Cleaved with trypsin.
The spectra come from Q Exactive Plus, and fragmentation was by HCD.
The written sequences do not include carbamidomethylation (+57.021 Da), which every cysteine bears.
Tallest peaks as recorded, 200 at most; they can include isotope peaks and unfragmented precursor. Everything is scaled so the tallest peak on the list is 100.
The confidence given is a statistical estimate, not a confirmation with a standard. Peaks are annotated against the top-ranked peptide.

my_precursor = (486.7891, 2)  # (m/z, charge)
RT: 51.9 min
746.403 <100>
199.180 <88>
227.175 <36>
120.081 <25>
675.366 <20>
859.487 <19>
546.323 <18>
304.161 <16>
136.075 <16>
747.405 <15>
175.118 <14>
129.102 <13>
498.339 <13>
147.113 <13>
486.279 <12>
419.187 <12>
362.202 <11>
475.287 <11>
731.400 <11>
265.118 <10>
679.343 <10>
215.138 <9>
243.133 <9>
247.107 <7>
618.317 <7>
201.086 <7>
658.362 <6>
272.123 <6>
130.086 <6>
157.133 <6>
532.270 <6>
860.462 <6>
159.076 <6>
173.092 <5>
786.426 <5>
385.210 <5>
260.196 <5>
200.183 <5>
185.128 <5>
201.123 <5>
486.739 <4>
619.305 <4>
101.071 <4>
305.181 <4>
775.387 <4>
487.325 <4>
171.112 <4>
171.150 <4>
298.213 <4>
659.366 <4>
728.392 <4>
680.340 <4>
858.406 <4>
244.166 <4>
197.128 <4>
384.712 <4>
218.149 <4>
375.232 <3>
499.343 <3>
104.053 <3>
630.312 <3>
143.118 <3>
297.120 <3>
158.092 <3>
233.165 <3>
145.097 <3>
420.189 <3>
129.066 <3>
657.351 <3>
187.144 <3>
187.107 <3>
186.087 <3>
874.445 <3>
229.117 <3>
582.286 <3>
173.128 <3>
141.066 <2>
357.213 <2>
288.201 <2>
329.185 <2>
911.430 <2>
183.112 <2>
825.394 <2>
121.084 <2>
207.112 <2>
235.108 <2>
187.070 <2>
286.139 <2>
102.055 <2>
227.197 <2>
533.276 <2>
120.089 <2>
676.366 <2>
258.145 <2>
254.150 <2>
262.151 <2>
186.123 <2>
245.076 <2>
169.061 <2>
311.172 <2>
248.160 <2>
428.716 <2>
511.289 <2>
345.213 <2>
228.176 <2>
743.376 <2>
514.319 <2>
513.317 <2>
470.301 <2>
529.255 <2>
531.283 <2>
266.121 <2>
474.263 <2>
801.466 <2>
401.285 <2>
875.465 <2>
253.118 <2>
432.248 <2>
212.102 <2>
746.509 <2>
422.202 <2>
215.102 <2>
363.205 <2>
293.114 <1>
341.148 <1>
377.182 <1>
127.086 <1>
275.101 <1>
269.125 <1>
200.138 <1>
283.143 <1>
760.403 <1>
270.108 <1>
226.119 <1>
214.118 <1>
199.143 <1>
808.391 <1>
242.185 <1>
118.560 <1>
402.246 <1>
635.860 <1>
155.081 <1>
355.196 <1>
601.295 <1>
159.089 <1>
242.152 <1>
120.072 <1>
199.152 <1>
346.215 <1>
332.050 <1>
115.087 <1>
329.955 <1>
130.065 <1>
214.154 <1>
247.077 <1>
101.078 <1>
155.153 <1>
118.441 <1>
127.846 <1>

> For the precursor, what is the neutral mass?
M = (m/z − 1.00728) × 2 = 971.564 Da.

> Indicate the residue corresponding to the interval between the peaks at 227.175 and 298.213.
The match is alanine (A): gap 71.038, residue mass 71.037.

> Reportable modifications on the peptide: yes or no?
No.

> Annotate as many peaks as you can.
147.11 y1, 218.15 y2, 305.18 y3, 362.20 y4, 475.29 y5, 546.32 y6, 675.37 y7, 746.40 y8, 859.49 y9, 227.18 b2, 298.21 b3, 129.10 y1-H2O, 130.09 y1-NH3, 200.14 y2-H2O, 201.12 y2-NH3, 657.35 y7-H2O, 329.19 y7-H2O++, 728.39 y8-H2O, 199.18 a2, 141.07 int SA-H2O, 143.12 int LG-CO, 157.13 int LA-CO, 159.08 int SA, 171.11 int LG, 173.09 int AE-CO, 185.13 int LA, 201.09 int AE, 242.15 int ALG, 258.15 int LGS, 272.12 int AEA, 385.21 int LAEA, 102.06 imm(E), 200.18 a2 13C, 228.18 b2 13C, 363.21 y4 13C, 676.37 y7 13C, 747.41 y8 13C

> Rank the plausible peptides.
LLAEALGSAK
Confidence in the match: secure